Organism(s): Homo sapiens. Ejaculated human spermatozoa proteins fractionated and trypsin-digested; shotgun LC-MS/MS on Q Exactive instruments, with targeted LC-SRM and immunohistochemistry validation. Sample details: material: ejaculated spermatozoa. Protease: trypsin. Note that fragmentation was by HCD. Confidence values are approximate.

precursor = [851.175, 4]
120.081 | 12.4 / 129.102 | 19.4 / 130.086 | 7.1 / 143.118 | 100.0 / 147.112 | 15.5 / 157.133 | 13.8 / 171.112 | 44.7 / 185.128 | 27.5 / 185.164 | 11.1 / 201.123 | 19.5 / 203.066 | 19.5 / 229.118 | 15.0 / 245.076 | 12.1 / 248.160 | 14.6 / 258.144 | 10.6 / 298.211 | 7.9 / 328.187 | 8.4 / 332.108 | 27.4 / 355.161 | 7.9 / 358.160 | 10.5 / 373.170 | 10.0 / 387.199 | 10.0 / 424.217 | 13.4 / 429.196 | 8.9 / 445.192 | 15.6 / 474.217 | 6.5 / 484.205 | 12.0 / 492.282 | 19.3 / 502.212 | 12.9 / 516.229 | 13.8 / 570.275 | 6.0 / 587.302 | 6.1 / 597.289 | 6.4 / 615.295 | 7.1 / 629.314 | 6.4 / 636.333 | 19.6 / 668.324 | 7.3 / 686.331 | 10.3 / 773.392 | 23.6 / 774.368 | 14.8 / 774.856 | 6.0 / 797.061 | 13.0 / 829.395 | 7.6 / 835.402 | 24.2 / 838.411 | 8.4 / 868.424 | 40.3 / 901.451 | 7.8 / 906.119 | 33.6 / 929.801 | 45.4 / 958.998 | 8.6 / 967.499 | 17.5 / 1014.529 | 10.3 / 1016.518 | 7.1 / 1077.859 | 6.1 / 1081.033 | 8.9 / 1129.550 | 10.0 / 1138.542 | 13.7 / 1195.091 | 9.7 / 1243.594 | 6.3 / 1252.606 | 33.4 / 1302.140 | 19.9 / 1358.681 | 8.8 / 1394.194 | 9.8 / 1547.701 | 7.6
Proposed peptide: GLSDELALVDLDEDKLKGETMDLQHGSPFTK
How sure: secure, 99%
PTMs: none; Molecular formula: C147H237N37O53S; Calculated monoisotopic mass: 3400.6708 Da; Intensity explained: 94%; Protein match: L-lactate dehydrogenase A-like 6B (LDHAL6B, Q9BYZ2); Order not fixed by the main ion series: G1-L2, K15-L16, G18-M21, G26-S27, P28-F29
Peak annotations: 147.112 (y_1 +K), 248.160 (y_2 +T), 492.282 (y_4 +PF), 636.333 (y_6 +GS), 773.392 (y_7 +H), 387.199 (y_7(2+)), 901.451 (y_8 +Q), 1014.529 (y_9 +L), 1129.550 (y_10 +D), 1547.701 (y_14), 774.368 (y_14(2+)), 838.411 (y_15(2+) +K), 958.998 (y_17(2+) +KL), 1016.518 (y_18(2+) +D), 1081.033 (y_19(2+) +E), 1138.542 (y_20(2+) +D), 1195.091 (y_21(2+) +L), 797.061 (y_21(3+)), 1252.606 (y_22(2+) +D), 835.402 (y_22(3+)), 1302.140 (y_23(2+) +V), 868.424 (y_23(3+)), 1358.681 (y_24(2+) +L), 906.119 (y_24(3+)), 1394.194 (y_25(2+) +A), 929.801 (y_25(3+)), 967.499 (y_26(3+) +L), 1077.859 (y_29(3+) +SDE), 171.112 (b_2 +GL), 258.144 (b_3 +S), 373.170 (b_4 +D), 502.212 (b_5 +E), 615.295 (b_6 +L), 686.331 (b_7 +A), 129.102 (y_1-H2O), 130.086 (y_1-NH3), 829.395 (y_15-H2O(2+)), 355.161 (b_4-H2O), 484.205 (b_5-H2O), 597.289 (b_6-H2O), 668.324 (b_7-H2O), 143.118 (a_2), 474.217 (a_5), 587.302 (a_6), 157.133 (int(LA-CO)), 185.128 (int(LA)), 201.123 (int(LS)), 203.066 (int(SD)), 229.118 (int(DL)), 245.076 (int(DE)), 298.211 (int(LAL)), 328.187 (int(LVD)), 332.108 (int(SDE)), 358.160 (int(DEL)), 429.196 (int(DELA)), 445.192 (int(LSDE)), 120.081 (imm(F))